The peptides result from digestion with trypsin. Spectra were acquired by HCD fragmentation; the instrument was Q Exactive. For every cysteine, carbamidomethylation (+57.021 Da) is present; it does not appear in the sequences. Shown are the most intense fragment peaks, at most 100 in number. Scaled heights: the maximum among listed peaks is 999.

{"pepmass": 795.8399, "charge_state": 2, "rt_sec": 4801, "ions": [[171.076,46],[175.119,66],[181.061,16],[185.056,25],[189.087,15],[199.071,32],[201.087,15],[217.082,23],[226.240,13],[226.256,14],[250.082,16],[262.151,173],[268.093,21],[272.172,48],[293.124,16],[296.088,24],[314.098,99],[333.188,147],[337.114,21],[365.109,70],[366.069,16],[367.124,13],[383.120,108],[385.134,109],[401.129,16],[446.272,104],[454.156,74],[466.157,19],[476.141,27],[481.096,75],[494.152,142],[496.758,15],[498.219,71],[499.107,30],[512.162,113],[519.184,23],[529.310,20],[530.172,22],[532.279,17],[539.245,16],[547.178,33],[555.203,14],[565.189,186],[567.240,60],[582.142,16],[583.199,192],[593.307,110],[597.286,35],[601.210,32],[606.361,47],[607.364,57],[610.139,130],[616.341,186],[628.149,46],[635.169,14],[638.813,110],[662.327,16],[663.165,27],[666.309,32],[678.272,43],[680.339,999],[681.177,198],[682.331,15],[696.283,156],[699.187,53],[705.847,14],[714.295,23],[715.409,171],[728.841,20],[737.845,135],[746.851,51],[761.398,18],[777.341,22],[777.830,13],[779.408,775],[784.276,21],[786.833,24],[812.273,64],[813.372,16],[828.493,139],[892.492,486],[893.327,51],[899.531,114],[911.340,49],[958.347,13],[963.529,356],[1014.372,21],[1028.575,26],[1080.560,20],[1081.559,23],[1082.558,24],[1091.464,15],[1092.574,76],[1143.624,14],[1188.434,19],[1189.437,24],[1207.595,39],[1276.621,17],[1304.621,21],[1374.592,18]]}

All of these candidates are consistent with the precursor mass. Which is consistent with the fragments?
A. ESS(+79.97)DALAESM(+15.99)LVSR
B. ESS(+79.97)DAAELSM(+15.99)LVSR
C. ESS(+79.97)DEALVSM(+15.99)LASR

Option C.

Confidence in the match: secure
Fragment annotation:
y1: 175.119
a2: 189.087
b2-H2O: 199.071
internal EA: 201.087
b2: 217.082
y2: 262.151
y3: 333.188
b3-H2O: 366.069
b4-H3PO4: 401.129
y4: 446.272
b4-H2O: 481.096
b4: 499.107
y5-CH4SO: 529.310
b5-H3PO4: 530.172
y5: 593.307
b6-H3PO4: 601.210
b5-H2O: 610.139
y6-CH4SO: 616.341
b5: 628.149
y12-H3PO4(2+): 638.813
y6-H2O: 662.327
y6: 680.339
b6-H2O: 681.177
y13-H3PO4(2+): 682.331
b6: 699.187
b7-H3PO4: 714.295
y7-CH4SO: 715.409
p-H3PO4(2+): 746.851
y7-H2O: 761.398
y7: 779.408
a7: 784.276
p-H2O(2+): 786.833
b7: 812.273
y8-CH4SO: 828.493
y8: 892.492
b8-H2O: 893.327
y9-CH4SO: 899.531
b8: 911.340
y9: 963.529
y10-CH4SO: 1028.575
y10: 1092.574
y11: 1207.595
y12-H3PO4: 1276.621
y12: 1374.592